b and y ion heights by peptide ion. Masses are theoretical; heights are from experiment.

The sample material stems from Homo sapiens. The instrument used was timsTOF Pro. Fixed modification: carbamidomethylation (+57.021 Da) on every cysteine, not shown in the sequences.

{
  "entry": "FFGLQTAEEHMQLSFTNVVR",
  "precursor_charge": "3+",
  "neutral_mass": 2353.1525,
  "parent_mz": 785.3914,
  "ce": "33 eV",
  "ions": [[295.144,90.2,"b2"],[352.166,84.6,"b3"],[373.256,39.0,"y3"],[465.250,42.3,"b4"],[487.299,78.9,"y4"],[580.772,61.0,"b10^2+"],[588.346,51.2,"y5"],[593.308,69.9,"b5"],[666.348,56.1,"y11^2+"],[694.356,33.3,"b6"],[710.322,63.4,"b12^2+"],[730.869,69.9,"y12^2+"],[735.415,43.9,"y6"],[765.393,30.1,"b7"],[795.391,44.7,"y13^2+"],[822.447,58.5,"y7"],[830.909,61.0,"y14^2+"],[881.433,100.0,"y15^2+"],[894.436,52.8,"b8"],[935.531,56.9,"y8"],[945.462,74.8,"y16^2+"],[1002.004,48.8,"y17^2+"],[1023.478,60.2,"b9"],[1030.515,75.6,"y18^2+"],[1063.589,34.2,"y9"],[1104.049,37.4,"y19^2+"],[1194.630,18.7,"y10"]]
}

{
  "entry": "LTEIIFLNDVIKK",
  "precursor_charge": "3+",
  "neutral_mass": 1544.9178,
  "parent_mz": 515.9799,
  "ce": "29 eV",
  "ions": [[344.182,100.0,"b3"],[388.292,33.6,"y3"],[457.266,76.7,"b4"],[545.337,88.8,"y9^2+"],[570.350,39.6,"b5"],[666.400,38.8,"y11^2+"],[700.413,17.2,"b12^2+"],[716.430,68.1,"y6"],[717.418,100.0,"b6"],[829.514,50.9,"y7"],[976.583,40.5,"y8"],[1089.667,63.8,"y9"]]
}

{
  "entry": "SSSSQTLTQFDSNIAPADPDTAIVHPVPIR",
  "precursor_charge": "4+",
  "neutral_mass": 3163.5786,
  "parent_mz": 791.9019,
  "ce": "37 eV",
  "ions": [[385.256,93.0,"y3"],[465.798,62.2,"y8^2+"],[477.194,35.9,"b5"],[484.324,21.8,"y4"],[551.840,81.4,"y10^2+"],[578.242,78.9,"b6"],[581.377,61.5,"y5"],[609.354,60.9,"y11^2+"],[657.880,100.0,"y12^2+"],[691.326,34.6,"b7"],[715.394,66.7,"y13^2+"],[718.436,96.8,"y6"],[750.912,51.3,"y14^2+"],[792.373,87.8,"b8"],[799.438,95.5,"y15^2+"],[817.504,25.0,"y7"],[834.957,82.0,"y16^2+"],[891.499,53.2,"y17^2+"],[920.432,32.7,"b9"],[930.588,13.5,"y8"],[948.521,41.0,"y18^2+"],[1001.625,37.8,"y9"],[1067.500,23.1,"b10"],[1102.673,16.0,"y10"],[1182.527,23.7,"b11"],[1314.753,40.4,"y12"],[1383.602,43.6,"b13"]]
}

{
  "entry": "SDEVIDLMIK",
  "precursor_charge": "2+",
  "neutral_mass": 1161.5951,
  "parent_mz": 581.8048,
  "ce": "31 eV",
  "ions": [[260.197,31.9,"y2"],[332.109,87.0,"b3"],[391.237,51.4,"y3"],[431.177,100.0,"b4"],[504.321,86.5,"y4"],[544.261,27.0,"b5"],[619.348,77.3,"y5"],[732.432,49.2,"y6"],[831.501,32.4,"y7"],[903.413,15.7,"b8"],[960.543,45.4,"y8"],[1016.497,20.5,"b9"]]
}

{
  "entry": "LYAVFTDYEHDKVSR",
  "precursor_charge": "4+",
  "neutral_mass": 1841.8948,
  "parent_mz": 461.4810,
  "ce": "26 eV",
  "ions": [[262.151,65.5,"y2"],[277.155,43.6,"b2"],[348.192,40.0,"b3"],[447.260,65.5,"b4"],[517.257,87.3,"y8^2+"],[574.770,100.0,"y9^2+"],[594.329,57.3,"b5"],[604.341,52.7,"y5"],[625.294,49.1,"y10^2+"],[695.376,35.4,"b6"],[741.400,76.4,"y6"],[741.849,18.2,"b12^2+"],[783.881,19.1,"y13^2+"],[870.443,60.0,"y7"],[1148.533,43.6,"y9"]]
}

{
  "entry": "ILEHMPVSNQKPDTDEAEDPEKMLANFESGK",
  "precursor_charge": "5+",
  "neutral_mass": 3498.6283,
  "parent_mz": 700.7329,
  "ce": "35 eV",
  "ions": [[420.209,100.0,"y4"],[493.277,42.7,"b4"],[562.792,31.1,"y10^2+"],[567.277,39.1,"y5"],[624.317,83.5,"b5"],[675.840,49.3,"y12^2+"],[681.320,33.8,"y6"],[721.370,35.5,"b6"],[733.353,33.3,"y13^2+"],[752.357,20.9,"y7"],[797.875,36.5,"y14^2+"],[820.439,18.7,"b7"],[853.414,20.4,"b15^2+"],[865.441,25.3,"y8"],[907.471,25.8,"b8"],[917.936,29.8,"b16^2+"],[953.454,8.9,"b17^2+"],[996.482,30.7,"y9"],[1075.489,29.8,"b19^2+"],[1111.992,48.0,"y20^2+"]]
}

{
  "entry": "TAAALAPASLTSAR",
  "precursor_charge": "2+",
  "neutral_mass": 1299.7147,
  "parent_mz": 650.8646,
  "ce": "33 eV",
  "ions": [[244.129,32.3,"b3"],[246.156,5.5,"y2"],[315.166,17.5,"b4"],[428.250,22.0,"b5"],[434.236,12.9,"y4"],[499.287,8.7,"b6"],[547.320,5.6,"y5"],[596.340,5.6,"b7"],[634.352,14.3,"y6"],[705.389,4.1,"y7"],[802.442,100.0,"y8"],[873.479,25.1,"y9"],[968.541,5.5,"b11"],[986.563,21.5,"y10"],[1057.600,8.4,"y11"],[1128.637,5.5,"y12"]]
}

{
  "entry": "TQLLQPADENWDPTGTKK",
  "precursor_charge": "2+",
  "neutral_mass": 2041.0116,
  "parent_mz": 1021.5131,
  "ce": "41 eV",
  "ions": [[343.198,54.3,"b3"],[456.282,40.2,"b4"],[584.340,100.0,"b5"],[631.377,75.0,"y6"],[746.404,30.4,"y7"],[752.430,9.8,"b7"],[1175.569,56.5,"y10"],[1458.686,70.7,"y13"],[1586.745,63.0,"y14"]]
}